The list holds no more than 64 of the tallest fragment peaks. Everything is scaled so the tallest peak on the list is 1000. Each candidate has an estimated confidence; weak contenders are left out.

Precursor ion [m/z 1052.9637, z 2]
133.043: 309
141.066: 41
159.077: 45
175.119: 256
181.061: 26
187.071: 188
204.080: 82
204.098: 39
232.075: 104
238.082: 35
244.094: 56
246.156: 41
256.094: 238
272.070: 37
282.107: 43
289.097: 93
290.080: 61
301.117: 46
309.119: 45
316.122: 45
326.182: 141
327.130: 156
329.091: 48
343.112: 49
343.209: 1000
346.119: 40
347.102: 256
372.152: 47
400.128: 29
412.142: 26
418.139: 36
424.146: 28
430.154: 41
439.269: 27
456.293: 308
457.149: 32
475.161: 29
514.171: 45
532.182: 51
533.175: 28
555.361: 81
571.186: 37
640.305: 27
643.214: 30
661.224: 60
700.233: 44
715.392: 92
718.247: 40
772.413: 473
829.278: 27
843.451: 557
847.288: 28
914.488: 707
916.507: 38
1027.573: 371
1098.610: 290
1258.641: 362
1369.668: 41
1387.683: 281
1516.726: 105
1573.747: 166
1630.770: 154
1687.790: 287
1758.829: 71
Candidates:
* GEC(cam)AGGGEEC(cam)ALAAGC(cam)VLPAR: 0.99
Mods: carbamidomethylation on C3, carbamidomethylation on C10 and carbamidomethylation on C16 | Molecular formula: C83H137N27O31S3 | Calculated monoisotopic mass: 2103.9136 Da | Share of listed intensity explained: 87% | Cleavages seen: 19 of 20 | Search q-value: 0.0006
Interpreted peaks: 175.12 y1, 246.16 y2, 343.21 y3, 456.29 y4, 555.36 y5, 715.39 y6, 772.41 y7, 843.45 y8, 914.49 y9, 1027.57 y10, 1098.61 y11, 1258.64 y12, 1387.68 y13, 1516.73 y14, 1573.75 y15, 1630.77 y16, 1687.79 y17, 1758.83 y18, 187.07 b2, 347.10 b3, 418.14 b4, 475.16 b5, 532.18 b6, 718.25 b8, 847.29 b9, 326.18 y3-NH3, 439.27 y4-NH3, 1369.67 y13-H2O, 329.09 b3-H2O, 400.13 b4-H2O, 457.15 b5-H2O, 514.17 b6-H2O, 700.23 b8-H2O, 829.28 b9-H2O, 159.08 a2, 204.08 int C(cam)A-CO, 232.08 int C(cam)A, 244.09 int GGE, 272.07 int EC(cam)-H2O, 289.10 int C(cam)AG, 290.08 int EC(cam), 301.12 int GGGE, 346.12 int C(cam)AGG, 133.04 imm(C(cam))

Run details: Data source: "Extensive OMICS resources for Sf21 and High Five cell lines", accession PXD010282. Species in the dataset: Spodoptera frugiperda and Trichoplusia ni. Proteins were proteolysed with trypsin. Fragment peaks have been charge-reduced to 1+ wherever their charge could be determined.